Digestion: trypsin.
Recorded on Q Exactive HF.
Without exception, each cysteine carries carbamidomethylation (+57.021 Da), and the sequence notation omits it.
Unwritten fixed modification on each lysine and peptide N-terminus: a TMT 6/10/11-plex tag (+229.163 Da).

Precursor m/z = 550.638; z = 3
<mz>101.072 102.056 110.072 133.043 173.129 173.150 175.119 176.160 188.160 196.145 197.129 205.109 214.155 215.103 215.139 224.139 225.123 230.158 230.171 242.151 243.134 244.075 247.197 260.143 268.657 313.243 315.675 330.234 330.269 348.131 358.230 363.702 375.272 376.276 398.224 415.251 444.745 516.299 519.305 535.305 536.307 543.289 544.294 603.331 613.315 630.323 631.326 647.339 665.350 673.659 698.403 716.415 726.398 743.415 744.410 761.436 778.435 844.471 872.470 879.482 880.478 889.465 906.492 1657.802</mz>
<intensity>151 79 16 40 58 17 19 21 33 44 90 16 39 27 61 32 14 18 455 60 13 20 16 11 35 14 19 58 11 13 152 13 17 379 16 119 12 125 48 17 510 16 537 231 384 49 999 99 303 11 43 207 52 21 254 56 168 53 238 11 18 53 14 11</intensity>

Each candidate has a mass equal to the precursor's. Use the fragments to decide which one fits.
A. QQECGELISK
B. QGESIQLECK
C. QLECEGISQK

The answer is B.

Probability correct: 99%
Matched peaks: imm. Q (101.072); imm. E (102.056); imm. C(cam) (133.043); IQ-CO internal (214.155); LE-CO internal (215.139); LE-H2O internal (225.123); intact tag (230.171); IQ internal (242.151); LE internal (243.134); y2-NH3++ (260.143); y2++ (268.657); a1 (330.234); b1 (358.230); y1 (376.276); b2-NH3 (398.224); b2 (415.251); y5-H2O++ (444.745); a3 (516.299); y2 (536.307); b3 (544.294); a4 (603.331); b4-H2O (613.315); b4 (631.326); y3-H2O (647.339); y3 (665.350); a5 (716.415); b5-H2O (726.398); b5 (744.410); y4 (778.435); a6 (844.471); b6 (872.470); y5-NH3 (889.465); y5 (906.492)